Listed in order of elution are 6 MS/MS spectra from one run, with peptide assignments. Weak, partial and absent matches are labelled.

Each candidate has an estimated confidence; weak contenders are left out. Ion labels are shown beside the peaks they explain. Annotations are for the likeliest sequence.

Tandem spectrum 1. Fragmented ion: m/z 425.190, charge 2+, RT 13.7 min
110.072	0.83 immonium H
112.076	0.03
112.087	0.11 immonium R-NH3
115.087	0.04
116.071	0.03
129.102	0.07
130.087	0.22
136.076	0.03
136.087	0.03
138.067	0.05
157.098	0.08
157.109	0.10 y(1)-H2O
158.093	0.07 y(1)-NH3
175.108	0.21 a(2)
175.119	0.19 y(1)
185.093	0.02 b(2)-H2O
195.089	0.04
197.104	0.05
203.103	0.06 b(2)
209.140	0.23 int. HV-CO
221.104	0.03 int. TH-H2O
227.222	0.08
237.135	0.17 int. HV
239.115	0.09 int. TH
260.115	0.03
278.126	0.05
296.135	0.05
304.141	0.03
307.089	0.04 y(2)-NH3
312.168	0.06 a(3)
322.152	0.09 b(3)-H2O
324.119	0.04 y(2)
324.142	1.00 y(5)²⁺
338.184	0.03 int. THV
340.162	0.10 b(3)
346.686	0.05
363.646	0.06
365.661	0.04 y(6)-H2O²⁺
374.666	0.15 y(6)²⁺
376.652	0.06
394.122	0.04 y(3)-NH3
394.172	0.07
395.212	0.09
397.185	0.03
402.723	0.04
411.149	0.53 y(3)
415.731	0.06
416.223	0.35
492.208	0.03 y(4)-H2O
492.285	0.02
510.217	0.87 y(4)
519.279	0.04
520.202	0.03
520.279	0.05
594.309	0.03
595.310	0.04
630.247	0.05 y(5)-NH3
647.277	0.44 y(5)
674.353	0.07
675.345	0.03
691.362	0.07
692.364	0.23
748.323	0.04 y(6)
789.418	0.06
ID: TTHVSC[+45.9877]R, 90%

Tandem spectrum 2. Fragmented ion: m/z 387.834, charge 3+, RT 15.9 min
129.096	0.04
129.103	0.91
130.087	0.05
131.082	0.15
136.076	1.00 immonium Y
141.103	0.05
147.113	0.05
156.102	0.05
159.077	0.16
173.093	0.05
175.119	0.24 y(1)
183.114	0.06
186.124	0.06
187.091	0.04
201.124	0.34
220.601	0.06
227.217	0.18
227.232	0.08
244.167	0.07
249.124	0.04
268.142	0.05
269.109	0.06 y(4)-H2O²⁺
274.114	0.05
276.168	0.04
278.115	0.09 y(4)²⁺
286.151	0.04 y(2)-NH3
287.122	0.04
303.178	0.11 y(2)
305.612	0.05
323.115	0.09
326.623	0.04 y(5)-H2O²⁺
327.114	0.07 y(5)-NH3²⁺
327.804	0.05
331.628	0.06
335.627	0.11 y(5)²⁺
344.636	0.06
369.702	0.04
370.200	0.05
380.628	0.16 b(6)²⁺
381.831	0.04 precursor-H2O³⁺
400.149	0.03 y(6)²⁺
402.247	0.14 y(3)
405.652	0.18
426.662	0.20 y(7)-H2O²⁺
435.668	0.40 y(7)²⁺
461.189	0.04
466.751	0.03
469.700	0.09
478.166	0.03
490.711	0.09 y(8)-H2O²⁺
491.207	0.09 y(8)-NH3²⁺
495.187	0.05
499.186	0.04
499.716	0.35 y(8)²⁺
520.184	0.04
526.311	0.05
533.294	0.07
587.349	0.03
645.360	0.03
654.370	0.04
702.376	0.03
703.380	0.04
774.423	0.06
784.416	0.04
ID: YKAEDDVQR with a calcium ion in place of two protons (+37.947 Da); the site is not settled, 90%

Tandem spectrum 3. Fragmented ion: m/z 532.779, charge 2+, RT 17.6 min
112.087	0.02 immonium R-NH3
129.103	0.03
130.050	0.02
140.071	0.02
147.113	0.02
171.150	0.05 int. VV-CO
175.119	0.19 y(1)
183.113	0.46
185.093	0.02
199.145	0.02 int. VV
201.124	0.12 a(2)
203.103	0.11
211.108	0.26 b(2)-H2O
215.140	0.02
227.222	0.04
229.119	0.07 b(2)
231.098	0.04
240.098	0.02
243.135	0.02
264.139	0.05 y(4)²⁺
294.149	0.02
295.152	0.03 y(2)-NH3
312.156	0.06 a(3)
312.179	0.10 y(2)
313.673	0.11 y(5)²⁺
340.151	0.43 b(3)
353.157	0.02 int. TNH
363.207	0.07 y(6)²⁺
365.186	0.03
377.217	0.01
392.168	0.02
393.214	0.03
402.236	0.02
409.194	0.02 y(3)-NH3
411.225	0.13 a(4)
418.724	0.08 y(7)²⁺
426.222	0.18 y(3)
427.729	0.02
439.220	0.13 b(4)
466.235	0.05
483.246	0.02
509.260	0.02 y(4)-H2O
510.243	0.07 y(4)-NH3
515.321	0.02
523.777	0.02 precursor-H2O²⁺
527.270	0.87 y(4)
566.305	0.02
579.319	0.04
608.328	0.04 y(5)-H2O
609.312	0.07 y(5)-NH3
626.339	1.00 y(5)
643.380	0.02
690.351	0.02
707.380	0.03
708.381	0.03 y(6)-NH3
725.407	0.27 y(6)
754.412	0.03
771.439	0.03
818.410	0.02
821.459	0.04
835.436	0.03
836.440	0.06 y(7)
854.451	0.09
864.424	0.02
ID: EVE(-18.01)VVTNHR, 65%; else E(-18.01)VEVVTNHR, 25%

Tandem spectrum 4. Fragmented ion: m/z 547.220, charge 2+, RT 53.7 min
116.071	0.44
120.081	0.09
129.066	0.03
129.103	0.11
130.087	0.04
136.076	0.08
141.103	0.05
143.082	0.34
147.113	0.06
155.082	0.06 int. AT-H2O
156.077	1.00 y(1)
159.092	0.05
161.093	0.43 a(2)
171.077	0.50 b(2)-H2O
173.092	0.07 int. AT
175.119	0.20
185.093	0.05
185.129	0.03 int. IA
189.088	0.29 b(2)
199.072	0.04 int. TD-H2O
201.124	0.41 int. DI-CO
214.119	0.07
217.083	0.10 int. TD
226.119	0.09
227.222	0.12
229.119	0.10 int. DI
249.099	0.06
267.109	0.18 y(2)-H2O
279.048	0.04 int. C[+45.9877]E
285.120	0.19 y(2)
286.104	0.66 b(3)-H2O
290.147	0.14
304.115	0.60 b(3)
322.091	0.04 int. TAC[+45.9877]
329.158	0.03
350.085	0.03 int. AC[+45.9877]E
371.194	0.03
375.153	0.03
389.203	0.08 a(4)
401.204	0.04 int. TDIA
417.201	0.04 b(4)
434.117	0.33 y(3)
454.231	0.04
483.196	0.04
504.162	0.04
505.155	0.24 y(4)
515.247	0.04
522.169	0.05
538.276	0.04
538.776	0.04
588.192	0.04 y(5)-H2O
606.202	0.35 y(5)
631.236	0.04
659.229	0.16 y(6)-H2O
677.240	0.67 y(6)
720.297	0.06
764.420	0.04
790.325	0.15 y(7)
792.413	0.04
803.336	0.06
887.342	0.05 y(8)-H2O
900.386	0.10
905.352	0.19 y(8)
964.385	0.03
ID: STDIATAC[+45.9877]EH, 90%

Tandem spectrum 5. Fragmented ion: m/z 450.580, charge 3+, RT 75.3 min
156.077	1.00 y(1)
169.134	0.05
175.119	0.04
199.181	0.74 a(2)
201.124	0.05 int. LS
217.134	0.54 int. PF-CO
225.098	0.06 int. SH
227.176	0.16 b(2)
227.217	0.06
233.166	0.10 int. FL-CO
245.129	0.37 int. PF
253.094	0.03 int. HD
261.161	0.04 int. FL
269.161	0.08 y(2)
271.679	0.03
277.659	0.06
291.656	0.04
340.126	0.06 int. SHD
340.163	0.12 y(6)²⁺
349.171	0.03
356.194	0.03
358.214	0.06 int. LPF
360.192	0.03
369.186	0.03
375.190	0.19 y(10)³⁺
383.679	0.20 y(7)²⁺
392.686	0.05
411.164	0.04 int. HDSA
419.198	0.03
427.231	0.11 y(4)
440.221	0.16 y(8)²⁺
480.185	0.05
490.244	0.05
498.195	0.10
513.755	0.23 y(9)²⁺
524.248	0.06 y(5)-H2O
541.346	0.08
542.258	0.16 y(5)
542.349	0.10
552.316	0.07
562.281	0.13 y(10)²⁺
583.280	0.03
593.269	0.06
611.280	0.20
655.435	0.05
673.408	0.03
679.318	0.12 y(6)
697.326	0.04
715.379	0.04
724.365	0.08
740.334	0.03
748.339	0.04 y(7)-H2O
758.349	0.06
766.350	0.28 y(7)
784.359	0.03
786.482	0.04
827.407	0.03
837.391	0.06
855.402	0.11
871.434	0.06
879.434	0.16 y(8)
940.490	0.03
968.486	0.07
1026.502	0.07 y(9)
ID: LLPFLSHDSALH, 99%
Modified residues: none
Intensity explained: 73%
Specificity: one end was not made by the enzyme

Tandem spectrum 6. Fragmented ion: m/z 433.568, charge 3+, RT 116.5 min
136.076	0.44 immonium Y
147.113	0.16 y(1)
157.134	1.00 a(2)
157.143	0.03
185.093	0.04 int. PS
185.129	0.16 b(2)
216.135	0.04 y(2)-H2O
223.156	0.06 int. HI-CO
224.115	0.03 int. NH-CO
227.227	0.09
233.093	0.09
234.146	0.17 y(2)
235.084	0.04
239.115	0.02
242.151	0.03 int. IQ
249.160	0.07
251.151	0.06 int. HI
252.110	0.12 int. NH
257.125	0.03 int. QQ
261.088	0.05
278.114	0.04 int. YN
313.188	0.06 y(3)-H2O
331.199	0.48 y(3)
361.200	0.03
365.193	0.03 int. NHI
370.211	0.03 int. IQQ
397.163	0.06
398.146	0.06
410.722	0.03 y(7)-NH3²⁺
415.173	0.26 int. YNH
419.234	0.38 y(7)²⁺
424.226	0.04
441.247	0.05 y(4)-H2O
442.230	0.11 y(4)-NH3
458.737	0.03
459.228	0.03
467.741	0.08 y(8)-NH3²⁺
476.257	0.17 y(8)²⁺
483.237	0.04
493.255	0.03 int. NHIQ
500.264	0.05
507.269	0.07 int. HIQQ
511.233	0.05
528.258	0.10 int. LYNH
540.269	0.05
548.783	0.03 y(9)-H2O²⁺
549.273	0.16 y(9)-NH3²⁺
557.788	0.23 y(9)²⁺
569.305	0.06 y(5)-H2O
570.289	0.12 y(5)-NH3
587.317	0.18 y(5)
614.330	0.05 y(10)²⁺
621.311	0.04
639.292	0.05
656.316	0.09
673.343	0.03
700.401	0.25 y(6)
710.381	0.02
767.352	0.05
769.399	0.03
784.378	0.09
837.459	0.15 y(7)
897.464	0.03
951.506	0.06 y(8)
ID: ALYNHIQQPSK, 99%
Modified residues: none
Intensity explained: 82%
Specificity: one end was not made by the enzyme

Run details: The sample was prepared from Danio rerio. The digestion used trypsin. Fragmentation | HCD.